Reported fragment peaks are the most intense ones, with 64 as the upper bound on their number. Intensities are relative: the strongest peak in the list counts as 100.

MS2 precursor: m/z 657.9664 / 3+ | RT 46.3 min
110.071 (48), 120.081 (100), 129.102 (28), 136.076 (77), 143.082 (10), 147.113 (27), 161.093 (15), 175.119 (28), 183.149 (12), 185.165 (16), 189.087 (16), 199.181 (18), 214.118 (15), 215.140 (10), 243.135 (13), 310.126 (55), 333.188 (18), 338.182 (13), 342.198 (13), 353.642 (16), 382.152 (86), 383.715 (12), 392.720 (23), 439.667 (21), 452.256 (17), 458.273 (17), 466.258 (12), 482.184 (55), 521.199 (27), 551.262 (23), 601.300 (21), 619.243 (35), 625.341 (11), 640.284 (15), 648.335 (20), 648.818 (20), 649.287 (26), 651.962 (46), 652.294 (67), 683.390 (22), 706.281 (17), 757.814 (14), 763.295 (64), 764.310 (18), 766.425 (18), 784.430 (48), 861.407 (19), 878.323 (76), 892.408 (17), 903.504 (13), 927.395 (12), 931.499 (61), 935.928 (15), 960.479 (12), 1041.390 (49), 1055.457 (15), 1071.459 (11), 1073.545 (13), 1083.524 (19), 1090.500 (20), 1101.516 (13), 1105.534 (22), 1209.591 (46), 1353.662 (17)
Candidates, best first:
* TSLRPQTFYDGSHC(+45.99)SAR | confident, 99%
Calculated monoisotopic mass: 1970.8727 Da; Intensity explained: 73%; Bonds covered: 13 of 16; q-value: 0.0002; Organism: Rattus norvegicus; Measured neutral mass: 1970.877 Da
Peak annotations: H immonium (110.071), F immonium (120.081), Y immonium (136.076), a2 (161.093), y1 (175.119), b2 (189.087), y5++ (310.126), y3 (333.188), b6++ (342.198), y6++ (353.642), y7++ (382.152), b7-H2O++ (383.715), b7++ (392.720), y8++ (439.667), b4 (458.273), b8++ (466.258), y4 (482.184), y9++ (521.199), y5 (619.243), parent-H2O+++ (651.962), parent-NH3+++ (652.294), b6 (683.390), y6 (706.281), y13++ (757.814), y7 (763.295), b7-H2O (766.425), b7 (784.430), y8 (878.323), y15++ (892.408), a8 (903.504), y16-NH3++ (927.395), b8 (931.499), y16++ (935.928), y9 (1041.390), b10 (1209.591), b12 (1353.662)

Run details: The sample was prepared from Rattus norvegicus. Sample conditions: strain: BXH6 recombinant inbred; material: liver; genotype: Tuft1 nonsense mutant. Enzymatic digestion was performed using trypsin. Setup: Orbitrap Exploris 480, HCD.